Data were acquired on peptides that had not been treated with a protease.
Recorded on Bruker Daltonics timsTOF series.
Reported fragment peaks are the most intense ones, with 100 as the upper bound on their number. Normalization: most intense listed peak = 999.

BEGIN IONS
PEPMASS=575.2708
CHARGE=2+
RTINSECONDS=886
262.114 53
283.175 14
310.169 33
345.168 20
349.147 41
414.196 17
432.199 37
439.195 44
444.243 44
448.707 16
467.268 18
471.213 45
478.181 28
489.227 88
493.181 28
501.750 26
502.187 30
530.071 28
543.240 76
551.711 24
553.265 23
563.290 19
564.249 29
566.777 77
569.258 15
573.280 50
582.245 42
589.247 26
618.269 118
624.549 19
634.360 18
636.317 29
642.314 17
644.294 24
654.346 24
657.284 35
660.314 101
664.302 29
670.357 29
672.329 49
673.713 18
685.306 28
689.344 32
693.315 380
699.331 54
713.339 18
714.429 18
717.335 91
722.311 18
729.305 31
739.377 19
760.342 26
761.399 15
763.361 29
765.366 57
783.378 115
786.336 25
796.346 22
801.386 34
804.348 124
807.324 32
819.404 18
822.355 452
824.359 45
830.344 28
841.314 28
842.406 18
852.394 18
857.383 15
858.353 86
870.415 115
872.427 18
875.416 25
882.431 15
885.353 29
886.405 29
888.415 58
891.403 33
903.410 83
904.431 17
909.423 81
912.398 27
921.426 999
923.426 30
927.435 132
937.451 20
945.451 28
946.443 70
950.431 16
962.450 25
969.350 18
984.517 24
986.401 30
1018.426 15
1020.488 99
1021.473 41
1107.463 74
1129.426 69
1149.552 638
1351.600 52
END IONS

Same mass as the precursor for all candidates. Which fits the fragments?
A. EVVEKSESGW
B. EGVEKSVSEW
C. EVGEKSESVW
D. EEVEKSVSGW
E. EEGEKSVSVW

(A)
Count of matched b and y ions: 10 for A, 2 for B, 3 for C, 6 for D and 2 for E.

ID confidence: almost certain
What each peak is:
262.114,y2
349.147,y3
478.181,y4
693.315,y6
822.355,y7
921.426,y8
1020.488,y9
672.329,b6
801.386,b7
888.415,b8
945.451,b9
804.348,y7-H2O
903.410,y8-H2O
501.750,y9-H2O 2+
310.169,b3-H2O
654.346,b6-H2O
783.378,b7-H2O
870.415,b8-H2O
927.435,b9-H2O
345.168,int(EKS)
432.199,int(KSES)
444.243,int(VEKS)